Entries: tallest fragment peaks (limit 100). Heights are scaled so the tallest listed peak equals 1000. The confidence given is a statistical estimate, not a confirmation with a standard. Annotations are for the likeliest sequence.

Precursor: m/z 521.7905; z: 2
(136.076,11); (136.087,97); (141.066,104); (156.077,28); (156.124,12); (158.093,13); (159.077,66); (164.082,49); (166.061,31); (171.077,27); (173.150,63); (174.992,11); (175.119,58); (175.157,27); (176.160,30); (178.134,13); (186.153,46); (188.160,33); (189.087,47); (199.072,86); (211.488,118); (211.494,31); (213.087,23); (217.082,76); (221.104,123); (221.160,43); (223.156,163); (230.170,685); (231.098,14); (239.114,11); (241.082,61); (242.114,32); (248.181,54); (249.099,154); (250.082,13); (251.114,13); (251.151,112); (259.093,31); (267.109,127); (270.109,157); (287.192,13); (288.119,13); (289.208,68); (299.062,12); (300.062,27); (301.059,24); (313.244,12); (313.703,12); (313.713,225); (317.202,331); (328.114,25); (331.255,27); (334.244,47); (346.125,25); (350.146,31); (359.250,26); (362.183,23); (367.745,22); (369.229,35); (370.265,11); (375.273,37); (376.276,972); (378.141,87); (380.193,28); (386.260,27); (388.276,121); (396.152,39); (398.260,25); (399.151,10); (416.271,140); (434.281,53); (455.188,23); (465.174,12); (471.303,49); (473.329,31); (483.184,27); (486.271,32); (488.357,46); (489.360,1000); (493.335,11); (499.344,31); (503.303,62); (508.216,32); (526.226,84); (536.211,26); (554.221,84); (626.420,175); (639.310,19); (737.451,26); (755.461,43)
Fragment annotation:
376.28,y1
489.36,y2
259.09,b2
346.13,b3
483.18,b4
554.22,b5
359.25,y1-NH3
241.08,b2-H2O
328.11,b3-H2O
465.17,b4-H2O
536.21,b5-H2O
231.10,a2
455.19,a4
526.23,a5
230.17,tag ion
Shortlist:
- [+42.0106]-DTSHAIK[+229.1629] (98%)
PTMs: acetylation on the N-terminus and a TMT 6/10/11-plex tag on K7
Formula: C42[13C]4H76N11[15N]O15
Matched intensity: 43%
Bonds covered: 5 of 6
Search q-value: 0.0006
From protein: Lymphocyte antigen 6I (Ly6i, Q9WU67)
Residues: 2-8
Protein's organism: Mus musculus
Measured neutral mass: 1041.566 Da

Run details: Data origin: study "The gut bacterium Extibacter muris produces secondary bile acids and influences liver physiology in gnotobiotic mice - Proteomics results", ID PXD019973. organism=Mus musculus. Sample details: material: liver. The digestion used trypsin. The instrument used was Q Exactive HF.